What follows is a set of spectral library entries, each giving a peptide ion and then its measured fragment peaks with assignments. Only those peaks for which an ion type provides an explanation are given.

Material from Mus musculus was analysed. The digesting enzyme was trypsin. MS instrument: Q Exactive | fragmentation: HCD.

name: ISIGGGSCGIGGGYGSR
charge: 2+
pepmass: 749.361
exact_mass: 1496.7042
mz: [1297.599, 1184.512, 1127.474, 1070.469, 1013.436, 926.411, 823.400, 766.386, 653.296, 596.276, 319.171, 315.163, 201.122, 175.118, 173.128, 136.075]
rel_int: [1609, 9999, 2824, 1910, 1904, 2614, 2307, 1201, 8261, 2076, 1235, 1044, 4133, 1482, 4018, 1918]
label: ["y15+", "y14+", "y13+", "y12+", "y11+", "y10+", "y9+", "y8+", "y7+", "y6+", "y3+", "SIGG internal", "b2+", "y1+", "a2+", "imm(Y)"]
Est. probability: 99%